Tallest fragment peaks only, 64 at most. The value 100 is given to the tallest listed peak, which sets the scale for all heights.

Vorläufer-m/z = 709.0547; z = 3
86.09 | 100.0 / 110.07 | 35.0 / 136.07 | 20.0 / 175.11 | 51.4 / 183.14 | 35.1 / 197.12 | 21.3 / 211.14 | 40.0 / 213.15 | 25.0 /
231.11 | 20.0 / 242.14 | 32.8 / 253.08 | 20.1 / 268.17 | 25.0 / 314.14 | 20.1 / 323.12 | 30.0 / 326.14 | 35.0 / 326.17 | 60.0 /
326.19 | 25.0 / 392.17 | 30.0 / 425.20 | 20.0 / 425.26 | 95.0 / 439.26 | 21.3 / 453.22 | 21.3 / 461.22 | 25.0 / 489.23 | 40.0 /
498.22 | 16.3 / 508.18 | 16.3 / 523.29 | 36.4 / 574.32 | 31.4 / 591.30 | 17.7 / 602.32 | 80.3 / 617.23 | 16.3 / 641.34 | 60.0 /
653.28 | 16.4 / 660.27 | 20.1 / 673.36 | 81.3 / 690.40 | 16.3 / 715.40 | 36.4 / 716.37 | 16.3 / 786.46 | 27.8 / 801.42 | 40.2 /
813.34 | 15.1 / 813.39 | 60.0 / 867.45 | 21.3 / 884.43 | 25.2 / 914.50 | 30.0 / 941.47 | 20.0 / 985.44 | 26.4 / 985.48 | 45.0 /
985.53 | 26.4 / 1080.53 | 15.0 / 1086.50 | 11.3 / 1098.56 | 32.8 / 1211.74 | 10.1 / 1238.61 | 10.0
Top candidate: IPIDYLAQLLTAGDTDHIR
How sure: high
Modifications: none; Formula: C95H153N25O30; Theoretical neutral mass: 2124.1215 Da; Mass error: +9.8 ppm; Explained intensity: 33%; Bonds covered: 10 of 18; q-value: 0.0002; Source protein: Nitrate reductase beta chain (narH, P42176); Organism: Bacillus subtilis; Precursor neutral mass: 2124.142 Da; Order not shown by the fragments: I1-D4, A7-Q8, G13-D14, T15-D16, H17-R19
Peak annotations:
* 425.26 = y3
* 673.36 = PIDYLA internal
* 602.32 = b5
* 641.34 = y5
* 813.39 = y7
* 985.48 = y9
* 715.40 = b6
* 1098.56 = y10
* 914.50 = b8
* 884.43 = y8
* 439.26 = b4

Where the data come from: Taxon: Bacillus subtilis. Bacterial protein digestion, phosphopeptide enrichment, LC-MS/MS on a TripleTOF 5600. Conditions of this sample: extract: phosphopeptide enrichment. Digest: trypsin. MS used: TripleTOF 5600.